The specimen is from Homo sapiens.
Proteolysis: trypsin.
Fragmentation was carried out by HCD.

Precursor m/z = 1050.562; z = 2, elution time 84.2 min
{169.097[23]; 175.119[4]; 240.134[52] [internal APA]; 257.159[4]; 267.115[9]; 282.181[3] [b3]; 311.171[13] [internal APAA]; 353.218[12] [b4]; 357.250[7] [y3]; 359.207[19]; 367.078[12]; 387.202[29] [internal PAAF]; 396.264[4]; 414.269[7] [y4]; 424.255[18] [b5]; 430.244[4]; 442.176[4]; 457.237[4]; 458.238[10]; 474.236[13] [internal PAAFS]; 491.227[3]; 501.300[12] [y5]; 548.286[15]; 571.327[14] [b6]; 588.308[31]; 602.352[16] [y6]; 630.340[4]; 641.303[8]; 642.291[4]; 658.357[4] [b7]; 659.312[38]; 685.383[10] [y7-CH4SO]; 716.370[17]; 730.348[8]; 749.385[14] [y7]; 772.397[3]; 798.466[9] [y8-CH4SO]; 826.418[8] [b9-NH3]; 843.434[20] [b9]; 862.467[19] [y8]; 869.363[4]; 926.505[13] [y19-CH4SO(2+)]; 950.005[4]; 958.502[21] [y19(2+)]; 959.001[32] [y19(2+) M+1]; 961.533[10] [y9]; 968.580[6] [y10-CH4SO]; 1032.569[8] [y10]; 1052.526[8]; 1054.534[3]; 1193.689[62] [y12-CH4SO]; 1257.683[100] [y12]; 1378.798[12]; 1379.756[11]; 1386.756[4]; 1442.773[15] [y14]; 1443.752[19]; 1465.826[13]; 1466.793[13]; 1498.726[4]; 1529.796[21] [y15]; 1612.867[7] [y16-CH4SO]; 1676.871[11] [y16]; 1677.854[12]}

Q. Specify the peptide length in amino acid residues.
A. The peptide is 21 residues long.

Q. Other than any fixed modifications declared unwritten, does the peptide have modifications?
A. The answer is yes: oxidation on M15.

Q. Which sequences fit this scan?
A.
- IAPAAFSGQPQAVIM(ox)TSGPLK - 99%

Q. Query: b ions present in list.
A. b3, b4, b5, b6, b7 and b9.

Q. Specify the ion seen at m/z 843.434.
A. Ion b9 is the peak at m/z 843.434: the first 9 residues (IAPAAFSGQ), charge 1+.

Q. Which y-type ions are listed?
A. y3, y4, y5, y6, y7, y8, y9, y10, y12, y14, y15, y16 and y19.

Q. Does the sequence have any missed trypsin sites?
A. There are none.